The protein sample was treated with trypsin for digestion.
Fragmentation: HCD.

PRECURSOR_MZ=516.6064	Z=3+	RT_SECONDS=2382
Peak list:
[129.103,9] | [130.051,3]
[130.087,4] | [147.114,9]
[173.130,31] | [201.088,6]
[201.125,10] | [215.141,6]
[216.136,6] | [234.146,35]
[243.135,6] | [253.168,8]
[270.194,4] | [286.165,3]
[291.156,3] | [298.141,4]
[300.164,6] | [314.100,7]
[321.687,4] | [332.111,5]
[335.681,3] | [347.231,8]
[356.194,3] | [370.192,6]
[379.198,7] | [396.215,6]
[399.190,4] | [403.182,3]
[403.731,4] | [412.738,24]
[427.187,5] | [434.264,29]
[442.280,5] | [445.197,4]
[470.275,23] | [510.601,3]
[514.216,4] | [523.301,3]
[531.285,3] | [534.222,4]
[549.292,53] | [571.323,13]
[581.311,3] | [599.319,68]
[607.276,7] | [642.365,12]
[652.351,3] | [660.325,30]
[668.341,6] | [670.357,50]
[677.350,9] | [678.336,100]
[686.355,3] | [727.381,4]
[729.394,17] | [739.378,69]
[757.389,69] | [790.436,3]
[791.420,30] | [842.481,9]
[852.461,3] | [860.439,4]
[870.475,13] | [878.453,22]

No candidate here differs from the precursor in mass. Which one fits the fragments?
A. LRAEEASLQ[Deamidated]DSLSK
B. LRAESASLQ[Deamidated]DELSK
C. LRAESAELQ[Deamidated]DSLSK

A, sequence LRAEEASLQ[Deamidated]DSLSK. Matching b and y ions: 18 for A, 5 for B and 13 for C.

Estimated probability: 99%
Assigned peaks: y6 678.336, b7-18 739.378, b7 757.389, b5 599.319, y5 549.292, b6 670.357, y2 234.146, int. SL-28 173.130, y6-18 660.325, y7 791.420, y4 434.264, b4 470.275, y8 878.453, a7 729.394, b8 870.475, a5 571.323, a6 642.365, int. SL 201.125, a8 842.481, y1 147.114, y1-18 129.103, b2-17 253.168, y3 347.231, int. Q[Deamidated]DS-18 314.100, b7^2+ 379.198, y2-18 216.136, b7-18^2+ 370.192, int. LQ[Deamidated] 243.135, int. LQ[Deamidated]-28 215.141, int. AE 201.088, b5^2+ 300.164, y7^2+ 396.215, int. Q[Deamidated]DS 332.111, a4 442.280, y8-18 860.439, int. SLQ[Deamidated]D 445.197, b2 270.194, y1-17 130.087, y5-18 531.285, b6-18 652.351, b5-18^2+ 291.156, b6^2+ 335.681, b5-18 581.311, b8-18 852.461, parent-18^3+ 510.601